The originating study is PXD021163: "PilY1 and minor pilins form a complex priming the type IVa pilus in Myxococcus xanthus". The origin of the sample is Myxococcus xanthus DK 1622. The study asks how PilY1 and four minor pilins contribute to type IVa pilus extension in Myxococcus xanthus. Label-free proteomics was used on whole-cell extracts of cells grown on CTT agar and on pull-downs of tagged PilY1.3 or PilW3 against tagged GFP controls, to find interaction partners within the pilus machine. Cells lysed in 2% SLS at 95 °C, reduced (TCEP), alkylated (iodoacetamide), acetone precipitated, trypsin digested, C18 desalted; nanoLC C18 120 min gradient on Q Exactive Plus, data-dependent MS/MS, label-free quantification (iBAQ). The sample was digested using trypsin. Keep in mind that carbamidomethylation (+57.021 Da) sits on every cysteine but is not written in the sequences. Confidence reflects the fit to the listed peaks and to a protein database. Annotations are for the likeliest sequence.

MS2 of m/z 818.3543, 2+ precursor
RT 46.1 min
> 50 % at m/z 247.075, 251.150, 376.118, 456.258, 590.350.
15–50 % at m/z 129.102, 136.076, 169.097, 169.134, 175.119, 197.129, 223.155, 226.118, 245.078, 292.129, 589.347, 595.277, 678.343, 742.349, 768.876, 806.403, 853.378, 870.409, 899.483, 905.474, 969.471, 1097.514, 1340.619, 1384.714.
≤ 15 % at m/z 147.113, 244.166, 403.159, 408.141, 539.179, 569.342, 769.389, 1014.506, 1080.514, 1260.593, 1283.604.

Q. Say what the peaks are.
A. 147.11 (y1 +K) | 595.28 (y5) | 742.35 (y6 +F) | 870.41 (y7 +Q) | 969.47 (y8 +V) | 1260.59 (y10 +YQ) | 247.08 (b2 +MD) | 376.12 (b3 +E) | 539.18 (b4 +Y) | 129.10 (y1-H2O) | 678.34 (y6-CH4SO) | 806.40 (y7-CH4SO) | 853.38 (y7-NH3) | 905.47 (y8-CH4SO) | 1080.51 (y9-NH3) | 408.14 (int(DEY)) | 136.08 (Imm-Y)

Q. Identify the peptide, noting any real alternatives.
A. MDEYQVQFAEM[Oxidation]TK
Posterior probability: 99%
Likely co-fragmented peptide: VPVGPGDDCAVLPPSR (2+), giving 175.12 (y1) | 197.13 (b2) | 456.26 (y4) | 569.34 (y5) | 899.48 (y8) | 1014.51 (y9) | 1283.60 (y12) | 1340.62 (y13)